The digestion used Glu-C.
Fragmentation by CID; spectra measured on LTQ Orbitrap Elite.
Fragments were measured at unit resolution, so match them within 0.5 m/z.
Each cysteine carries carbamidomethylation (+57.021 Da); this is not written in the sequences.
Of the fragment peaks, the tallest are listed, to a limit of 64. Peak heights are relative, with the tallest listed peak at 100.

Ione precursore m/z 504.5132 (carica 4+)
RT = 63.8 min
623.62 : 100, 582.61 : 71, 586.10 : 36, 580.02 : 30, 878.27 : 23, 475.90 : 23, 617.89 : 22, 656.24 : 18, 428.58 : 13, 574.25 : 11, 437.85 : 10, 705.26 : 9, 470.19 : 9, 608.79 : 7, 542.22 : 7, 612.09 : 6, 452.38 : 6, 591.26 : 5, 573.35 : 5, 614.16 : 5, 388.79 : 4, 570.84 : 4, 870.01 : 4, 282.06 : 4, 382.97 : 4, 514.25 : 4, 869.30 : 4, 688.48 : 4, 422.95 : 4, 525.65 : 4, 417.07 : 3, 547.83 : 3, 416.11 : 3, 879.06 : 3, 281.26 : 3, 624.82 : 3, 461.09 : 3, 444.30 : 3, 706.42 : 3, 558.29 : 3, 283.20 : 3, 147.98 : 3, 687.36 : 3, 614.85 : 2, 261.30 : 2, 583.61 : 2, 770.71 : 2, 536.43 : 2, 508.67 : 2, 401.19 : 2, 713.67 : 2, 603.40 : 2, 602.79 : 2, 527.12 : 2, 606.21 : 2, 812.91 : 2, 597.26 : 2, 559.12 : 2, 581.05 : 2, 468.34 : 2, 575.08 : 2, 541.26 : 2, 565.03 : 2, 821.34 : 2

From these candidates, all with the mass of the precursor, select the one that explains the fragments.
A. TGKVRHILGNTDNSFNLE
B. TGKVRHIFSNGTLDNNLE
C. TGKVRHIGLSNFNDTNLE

C = TGKVRHIGLSNFNDTNLE.

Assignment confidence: almost certain, 99%
Annotated peaks:
y1 147.98
b12+++ 437.85
b13+++ or y4 475.90
b5 542.22
y5-NH3 574.25
y5-NH3 isotope 575.08
b11++ 582.61
b16+++ 586.10
y5 591.26
b17+++ 623.62
b12++ 656.24
y6 705.26
y6 isotope 706.42
b16++ 878.27